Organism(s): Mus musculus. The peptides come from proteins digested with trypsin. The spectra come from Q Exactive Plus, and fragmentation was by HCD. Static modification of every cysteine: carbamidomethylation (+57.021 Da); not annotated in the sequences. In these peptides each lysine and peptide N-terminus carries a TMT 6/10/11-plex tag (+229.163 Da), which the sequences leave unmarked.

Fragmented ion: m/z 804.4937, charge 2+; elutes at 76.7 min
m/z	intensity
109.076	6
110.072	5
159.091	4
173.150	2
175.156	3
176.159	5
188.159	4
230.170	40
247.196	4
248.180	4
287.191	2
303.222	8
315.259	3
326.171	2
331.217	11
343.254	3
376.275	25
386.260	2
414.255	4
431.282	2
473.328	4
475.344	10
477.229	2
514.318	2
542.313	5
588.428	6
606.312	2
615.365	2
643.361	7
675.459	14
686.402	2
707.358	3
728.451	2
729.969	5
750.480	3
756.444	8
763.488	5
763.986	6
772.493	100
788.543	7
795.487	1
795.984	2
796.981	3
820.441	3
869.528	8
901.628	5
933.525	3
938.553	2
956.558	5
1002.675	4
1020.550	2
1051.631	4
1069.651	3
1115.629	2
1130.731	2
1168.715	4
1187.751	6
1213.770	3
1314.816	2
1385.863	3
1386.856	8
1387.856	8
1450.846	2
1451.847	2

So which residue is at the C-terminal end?
Lysine (K).

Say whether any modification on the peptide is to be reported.
Yes, the peptide has oxidation on M2.

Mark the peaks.
prec-CH4SO++ = 772.493, tag ion = 230.170, y1 = 376.275, y4 = 675.459, b1 = 331.217, y2 = 475.344, b6-CH4SO = 869.528, b5-CH4SO = 756.444, a1 = 303.222, b4-CH4SO = 643.361, y5 = 788.543, y3 = 588.428, y6 = 901.628, b3-CH4SO = 542.313, b7-CH4SO = 956.558, b2-CH4SO = 414.255, b9-CH4SO = 1168.715, y7 = 1002.675, b8-CH4SO = 1069.651, b4 = 707.358, b6 = 933.525, y9-CH4SO = 1213.770, b5 = 820.441, b8-H2O = 1115.629, prec-NH3++ = 795.984, b7 = 1020.550, y8 = 1130.731, y5-NH3++ = 386.260, b3 = 606.312, prec-H2O++ = 795.487

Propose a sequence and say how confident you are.
TM[Oxidation]QTLLSLVK
How sure: high, 99%

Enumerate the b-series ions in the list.
b1, b3, b4, b5, b6 and b7.

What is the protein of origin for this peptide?
Hypoxanthine-guanine phosphoribosyltransferase (Hprt1, P00493), residues 142 to 151.

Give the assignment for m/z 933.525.
The signal at m/z 933.525 corresponds to b6, namely the first 6 residues (TMQTLL), charge 1+.